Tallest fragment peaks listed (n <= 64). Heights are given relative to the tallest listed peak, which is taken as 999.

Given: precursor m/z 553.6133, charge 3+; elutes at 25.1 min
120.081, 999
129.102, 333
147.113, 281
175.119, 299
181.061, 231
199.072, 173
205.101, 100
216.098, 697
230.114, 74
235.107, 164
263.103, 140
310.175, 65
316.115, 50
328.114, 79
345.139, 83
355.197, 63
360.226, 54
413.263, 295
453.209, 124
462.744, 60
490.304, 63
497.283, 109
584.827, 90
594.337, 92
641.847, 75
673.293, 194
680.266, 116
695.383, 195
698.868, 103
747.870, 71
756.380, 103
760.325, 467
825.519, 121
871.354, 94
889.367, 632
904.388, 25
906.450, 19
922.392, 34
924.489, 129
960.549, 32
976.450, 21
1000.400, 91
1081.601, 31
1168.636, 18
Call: FDNNSGQSAIKHNVK
P(correct): 0.99
Calculated monoisotopic mass: 1657.8172 Da; Precursor error: +0.5 ppm; Backbone bonds with an ion: 8 of 14; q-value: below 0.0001; Source protein: Nuclear receptor corepressor 1 (Ncor1, Q60974); Neutral mass: 1657.818 Da
Explained peaks: imm(F) (120.081), y(1)-H2O (129.102), y(1) (147.113), a(2) (235.107), b(2) (263.103), y(4) (497.283), y(13)^2 (698.868), y(14)^2 (756.380), y(11)^2 (584.827), y(12)^2 (641.847), y(3) (360.226), y(10) (1081.601), y(11) (1168.636)
Another precursor seems to contribute: SQESGYYDR, charge 2, m/z 552.73; its peaks: y(1) (175.119), b(2) (216.098), b(3) (345.139), y(3) (453.209), y(5) (673.293), y(6) (760.325), y(7) (889.367)

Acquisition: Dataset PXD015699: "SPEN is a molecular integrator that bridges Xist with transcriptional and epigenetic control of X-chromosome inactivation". The sample comes from Mus musculus. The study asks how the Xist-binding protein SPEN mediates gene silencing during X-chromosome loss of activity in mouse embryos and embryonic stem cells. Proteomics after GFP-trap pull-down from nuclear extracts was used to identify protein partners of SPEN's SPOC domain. Conditions of this sample: material: nuclear extract; extract: GFP-trap immunoprecipitate. Digestion protease: trypsin. The instrument in this experiment was Q Exactive HF-X; ions were fragmented by HCD.